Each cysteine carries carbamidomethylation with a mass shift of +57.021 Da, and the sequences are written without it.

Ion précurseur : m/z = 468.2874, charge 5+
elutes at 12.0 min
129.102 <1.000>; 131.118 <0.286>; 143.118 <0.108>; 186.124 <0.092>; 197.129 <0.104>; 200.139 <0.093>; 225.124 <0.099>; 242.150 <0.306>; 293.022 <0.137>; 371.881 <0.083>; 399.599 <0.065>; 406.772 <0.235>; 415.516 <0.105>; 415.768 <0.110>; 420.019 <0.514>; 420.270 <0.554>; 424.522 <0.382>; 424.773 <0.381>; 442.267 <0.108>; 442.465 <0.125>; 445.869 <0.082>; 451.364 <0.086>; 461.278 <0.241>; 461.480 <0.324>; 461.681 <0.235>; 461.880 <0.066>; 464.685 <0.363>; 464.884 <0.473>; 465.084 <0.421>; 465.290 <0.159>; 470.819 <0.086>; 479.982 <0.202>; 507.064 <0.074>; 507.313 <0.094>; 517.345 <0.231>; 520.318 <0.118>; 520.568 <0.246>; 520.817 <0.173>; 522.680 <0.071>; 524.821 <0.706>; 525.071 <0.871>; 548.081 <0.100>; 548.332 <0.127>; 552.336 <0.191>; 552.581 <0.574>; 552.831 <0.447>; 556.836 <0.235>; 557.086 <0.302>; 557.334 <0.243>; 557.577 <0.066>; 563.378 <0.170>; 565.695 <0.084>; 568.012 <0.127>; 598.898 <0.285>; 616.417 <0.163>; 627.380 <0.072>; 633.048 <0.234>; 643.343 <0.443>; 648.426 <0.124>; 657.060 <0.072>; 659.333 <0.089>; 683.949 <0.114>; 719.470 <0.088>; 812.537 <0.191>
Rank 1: LQAKSDEKAAVAGKKPVVGKKGK - 99%
Elemental formula: C103H185N31O30
Theoretical neutral mass: 2336.3904 Da
Mass error: +4.4 ppm
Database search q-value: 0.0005
Protein match: Large ribosomal subunit protein uL4 (RPL4, P36578)
Neutral mass: 2336.401 Da
Residues the ladder does not order: L1-Q2, A3-K4, S5-D6, G13-K14, P16-V17, G19-K23
Peak identities:
129.102 <1.000> y1-H2O; 131.118 <0.286> n/a; 143.118 <0.108> n/a; 186.124 <0.092> y2-H2O; 197.129 <0.104> n/a; 200.139 <0.093> n/a; 225.124 <0.099> b2-NH3; 242.150 <0.306> b2; 293.022 <0.137> n/a; 371.881 <0.083> n/a; 399.599 <0.065> y12^3+; 406.772 <0.235> y8^2+; 415.516 <0.105> n/a; 415.768 <0.110> n/a; 420.019 <0.514> n/a; 420.270 <0.554> n/a; 424.522 <0.382> n/a; 424.773 <0.381> n/a; 442.267 <0.108> n/a; 442.465 <0.125> n/a; 445.869 <0.082> n/a; 451.364 <0.086> n/a; 461.278 <0.241> n/a; 461.480 <0.324> n/a; 461.681 <0.235> n/a; 461.880 <0.066> n/a; 464.685 <0.363> prec-H2O^5+; 464.884 <0.473> prec-NH3^5+; 465.084 <0.421> prec-NH3^5+ isotope; 465.290 <0.159> n/a; 470.819 <0.086> y9^2+; 479.982 <0.202> y15^3+; 507.064 <0.074> n/a; 507.313 <0.094> n/a; 517.345 <0.231> y5; 520.318 <0.118> n/a; 520.568 <0.246> n/a; 520.817 <0.173> n/a; 522.680 <0.071> y16^3+; 524.821 <0.706> n/a; 525.071 <0.871> n/a; 548.081 <0.100> n/a; 548.332 <0.127> n/a; 552.336 <0.191> n/a; 552.581 <0.574> n/a; 552.831 <0.447> n/a; 556.836 <0.235> n/a; 557.086 <0.302> n/a; 557.334 <0.243> n/a; 557.577 <0.066> n/a; 563.378 <0.170> y11^2+; 565.695 <0.084> y17^3+; 568.012 <0.127> n/a; 598.898 <0.285> y12^2+; 616.417 <0.163> y6; 627.380 <0.072> n/a; 633.048 <0.234> y19^3+; 643.343 <0.443> b6; 648.426 <0.124> y13^2+; 657.060 <0.072> n/a; 659.333 <0.089> n/a; 683.949 <0.114> y14^2+; 719.470 <0.088> y15^2+; 812.537 <0.191> y8

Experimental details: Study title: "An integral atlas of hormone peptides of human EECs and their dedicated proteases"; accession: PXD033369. The biological source of the sample is Homo sapiens. Recorded for this sample: genotype: wild type. Protease digestion: not performed. What were the spectra measured on? Orbitrap Exploris 480.